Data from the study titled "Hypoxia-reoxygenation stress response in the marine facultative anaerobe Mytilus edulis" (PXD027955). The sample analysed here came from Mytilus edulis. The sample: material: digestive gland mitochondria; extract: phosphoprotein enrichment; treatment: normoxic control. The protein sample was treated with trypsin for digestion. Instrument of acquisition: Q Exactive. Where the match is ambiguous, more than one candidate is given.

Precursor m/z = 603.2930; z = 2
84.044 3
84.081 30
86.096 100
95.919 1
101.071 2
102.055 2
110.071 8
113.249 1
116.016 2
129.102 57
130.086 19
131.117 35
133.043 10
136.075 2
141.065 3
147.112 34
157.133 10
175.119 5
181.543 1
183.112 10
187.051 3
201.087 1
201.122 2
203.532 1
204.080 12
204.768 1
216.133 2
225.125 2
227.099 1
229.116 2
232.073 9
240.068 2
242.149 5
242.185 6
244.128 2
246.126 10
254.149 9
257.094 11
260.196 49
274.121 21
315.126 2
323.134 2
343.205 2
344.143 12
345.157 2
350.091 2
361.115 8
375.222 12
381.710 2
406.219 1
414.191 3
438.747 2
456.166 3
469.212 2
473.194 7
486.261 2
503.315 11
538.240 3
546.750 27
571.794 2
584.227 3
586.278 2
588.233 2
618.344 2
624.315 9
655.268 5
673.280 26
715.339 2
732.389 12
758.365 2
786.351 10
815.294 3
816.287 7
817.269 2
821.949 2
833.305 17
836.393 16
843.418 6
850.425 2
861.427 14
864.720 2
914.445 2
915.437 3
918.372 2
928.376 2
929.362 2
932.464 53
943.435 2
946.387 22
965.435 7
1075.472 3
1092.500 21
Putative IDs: {"IC(+57.02)AENDKDIK": 0.99}
PTMs: carbamidomethylation on C2; Theoretical neutral mass: 1204.5758 Da; Precursor error: -3.6 ppm; Matched intensity: 68%; Backbone bonds with an ion: 9 of 9; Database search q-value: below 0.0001; Organism: Mytilus edulis; Measured neutral mass: 1204.571 Da; Order not fixed by the main ion series: none
Assigned peaks: [(147.11, "y1"), (260.20, "y2"), (375.22, "y3"), (503.32, "y4"), (618.34, "y5"), (732.39, "y6"), (861.43, "y7"), (932.46, "y8"), (1092.50, "y9"), (546.75, "y9++"), (274.12, "b2"), (345.16, "b3"), (946.39, "b8"), (129.10, "y1-H2O"), (130.09, "y1-NH3"), (242.19, "y2-H2O"), (843.42, "y7-H2O"), (914.45, "y8-H2O"), (915.44, "y8-NH3"), (1075.47, "y9-NH3"), (538.24, "y9-NH3++"), (928.38, "b8-H2O"), (929.36, "b8-NH3"), (246.13, "a2"), (201.09, "AE internal"), (201.12, "DI-CO internal"), (204.08, "C(+57.02)A-CO internal"), (216.13, "DK-CO internal"), (229.12, "DI internal"), (232.07, "C(+57.02)A internal"), (244.13, "DK internal"), (315.13, "AEN internal"), (361.12, "C(+57.02)AE internal"), (473.19, "NDKD internal"), (84.04, "Imm-E-H2O"), (84.08, "Imm-K-NH3"), (86.10, "Imm-L/I"), (102.06, "Imm-E"), (133.04, "Imm-C(cam)")]